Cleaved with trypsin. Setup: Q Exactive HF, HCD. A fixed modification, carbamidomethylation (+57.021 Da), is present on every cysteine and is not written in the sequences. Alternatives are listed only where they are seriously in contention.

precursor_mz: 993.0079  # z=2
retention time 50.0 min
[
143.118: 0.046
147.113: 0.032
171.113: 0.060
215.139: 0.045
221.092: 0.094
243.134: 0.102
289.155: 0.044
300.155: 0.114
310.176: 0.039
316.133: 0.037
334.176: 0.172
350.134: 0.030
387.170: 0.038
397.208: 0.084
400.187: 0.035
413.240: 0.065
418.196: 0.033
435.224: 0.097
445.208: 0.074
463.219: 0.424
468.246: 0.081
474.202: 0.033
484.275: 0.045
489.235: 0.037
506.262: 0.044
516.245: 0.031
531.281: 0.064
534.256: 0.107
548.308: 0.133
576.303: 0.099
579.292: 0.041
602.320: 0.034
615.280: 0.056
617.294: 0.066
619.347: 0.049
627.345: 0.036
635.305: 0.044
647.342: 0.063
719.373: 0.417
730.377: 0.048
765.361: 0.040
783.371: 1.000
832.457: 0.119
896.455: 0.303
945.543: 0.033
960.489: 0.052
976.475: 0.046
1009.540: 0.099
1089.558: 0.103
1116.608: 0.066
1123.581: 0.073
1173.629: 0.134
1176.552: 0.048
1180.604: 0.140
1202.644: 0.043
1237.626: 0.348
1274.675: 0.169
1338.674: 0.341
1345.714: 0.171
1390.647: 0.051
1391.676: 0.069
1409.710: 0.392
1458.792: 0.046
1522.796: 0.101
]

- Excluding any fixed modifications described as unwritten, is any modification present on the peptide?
  Yes. Modification(s): oxidation on M15.

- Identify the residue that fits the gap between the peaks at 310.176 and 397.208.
  A residue mass of 87.032, that of serine (S), matches the observed gap of 87.032.

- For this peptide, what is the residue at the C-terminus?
  K, lysine.

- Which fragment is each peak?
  {"y1": 147.113, "y2": 310.176, "y3": 397.208, "y4": 468.246, "y5": 615.280, "y7": 783.371, "y8": 896.455, "y9": 1009.540, "y10": 1123.581, "y11": 1180.604, "y12": 1237.626, "y13": 1338.674, "y14": 1409.710, "y15": 1522.796, "b2": 221.092, "b3": 334.176, "b4": 463.219, "b5": 576.303, "b6": 647.342, "b10": 976.475, "b11": 1089.558, "b12": 1202.644, "y7-CH4SO": 719.373, "y7-H2O": 765.361, "y8-CH4SO": 832.457, "y9-CH4SO": 945.543, "y11-CH4SO": 1116.608, "y12-CH4SO": 1173.629, "y13-CH4SO": 1274.675, "y14-CH4SO": 1345.714, "y15-CH4SO": 1458.792, "b4-H2O": 445.208, "b7-H2O": 730.377, "a4": 435.224, "a5": 548.308, "a6": 619.347, "int(GI-CO)": 143.118, "int(GI)": 171.113, "int(IE-CO)": 215.139, "int(IE)": 243.134, "int(GIE)": 300.155, "int(PAM[+15.9949])": 316.133, "int(PAM[+15.9949]A)": 387.170, "int(GIEI)": 413.240, "int(PAM[+15.9949]AS)": 474.202}

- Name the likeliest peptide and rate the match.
  1. YGIEIATGGNILPAM[+15.9949]ASYK | confident, 99%

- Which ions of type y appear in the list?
  y1, y2, y3, y4, y5, y7, y8, y9, y10, y11, y12, y13, y14 and y15.

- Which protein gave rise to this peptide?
  ABC transporter permease (H16_A2257, Q0K9G7), residues 247 to 265.